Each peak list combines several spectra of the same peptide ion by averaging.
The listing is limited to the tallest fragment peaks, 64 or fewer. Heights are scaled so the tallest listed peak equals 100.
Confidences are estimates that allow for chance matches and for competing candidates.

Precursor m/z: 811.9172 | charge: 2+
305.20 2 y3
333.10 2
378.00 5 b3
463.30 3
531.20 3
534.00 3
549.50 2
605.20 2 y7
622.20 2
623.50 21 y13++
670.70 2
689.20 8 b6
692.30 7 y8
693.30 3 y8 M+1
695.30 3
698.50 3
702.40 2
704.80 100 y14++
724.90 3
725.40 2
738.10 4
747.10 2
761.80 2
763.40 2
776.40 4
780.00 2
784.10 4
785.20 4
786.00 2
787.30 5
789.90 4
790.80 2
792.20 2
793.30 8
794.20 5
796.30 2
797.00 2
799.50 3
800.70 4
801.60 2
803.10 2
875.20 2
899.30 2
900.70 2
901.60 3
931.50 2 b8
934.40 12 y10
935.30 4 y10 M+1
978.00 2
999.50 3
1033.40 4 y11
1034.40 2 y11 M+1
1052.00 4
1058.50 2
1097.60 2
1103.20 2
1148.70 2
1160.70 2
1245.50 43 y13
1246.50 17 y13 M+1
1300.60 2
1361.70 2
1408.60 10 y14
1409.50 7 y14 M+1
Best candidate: TIYPDVIESAASATGK (0.99)
Mods: none
Matched intensity: 66%
Protein match: GMP synthase [glutamine-hydrolyzing] (guaA, P04079)
Residues: 336-351
Organism: Escherichia coli
Order not fixed by the main ion series: T1-I2, P4-D5, I7-E8, A10-A13, T14-K16

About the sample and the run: Sample: Escherichia coli. Note that fragmentation was by CID. Expect fragment mass errors of up to 0.5 m/z.